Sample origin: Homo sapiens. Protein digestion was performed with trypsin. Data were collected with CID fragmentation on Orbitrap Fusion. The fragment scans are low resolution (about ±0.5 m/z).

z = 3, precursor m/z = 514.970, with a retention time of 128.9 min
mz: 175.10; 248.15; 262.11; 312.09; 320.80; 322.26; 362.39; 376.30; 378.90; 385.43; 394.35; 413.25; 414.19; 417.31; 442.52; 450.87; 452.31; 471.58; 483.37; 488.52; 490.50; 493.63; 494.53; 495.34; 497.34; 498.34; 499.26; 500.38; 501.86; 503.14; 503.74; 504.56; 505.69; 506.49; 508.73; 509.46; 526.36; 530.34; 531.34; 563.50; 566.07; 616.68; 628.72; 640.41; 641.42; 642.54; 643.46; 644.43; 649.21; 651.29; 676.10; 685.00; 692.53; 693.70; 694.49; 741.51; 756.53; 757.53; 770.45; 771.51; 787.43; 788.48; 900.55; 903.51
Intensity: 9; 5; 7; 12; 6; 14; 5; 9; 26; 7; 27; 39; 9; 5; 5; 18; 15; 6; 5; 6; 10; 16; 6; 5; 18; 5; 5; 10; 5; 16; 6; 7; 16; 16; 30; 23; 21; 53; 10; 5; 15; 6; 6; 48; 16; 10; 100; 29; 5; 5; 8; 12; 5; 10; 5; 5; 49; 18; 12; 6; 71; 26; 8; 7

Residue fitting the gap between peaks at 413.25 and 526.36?
The gap is 113.11, which matches leucine or isoleucine (L/I), residue mass 113.08.

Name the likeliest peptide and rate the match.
{"[TMT6plex]-SVNILFNLTHR": 0.99}

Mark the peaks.
175.10 is y1 | 320.80 is y5^2 | 378.90 is b5^2 | 394.35 is y6^2 | 413.25 is y3 | 414.19 is y3 isotope | 450.87 is y7^2 | 452.31 is b6^2 | 500.38 is b7-H2O^2 | 526.36 is y4 | 530.34 is b3 | 531.34 is b3 isotope | 566.07 is b8^2 | 640.41 is y5 | 641.42 is y5 isotope | 643.46 is b4 | 644.43 is b4 isotope | 685.00 is b10^2 | 756.53 is b5 | 757.53 is b5 isotope | 770.45 is y6-NH3 | 771.51 is y6-NH3 isotope | 787.43 is y6 | 788.48 is y6 isotope | 900.55 is y7 | 903.51 is b6

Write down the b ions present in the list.
b3, b4, b5, b6, b8 and b10.

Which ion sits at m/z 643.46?
The peak at m/z 643.46 is b4: the first 4 residues (SVNI), charge 1+.

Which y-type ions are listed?
y1, y3, y4, y5, y6 and y7.

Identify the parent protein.
Oncostatin-M-specific receptor subunit beta (OSMR, Q99650), residues 320 to 330.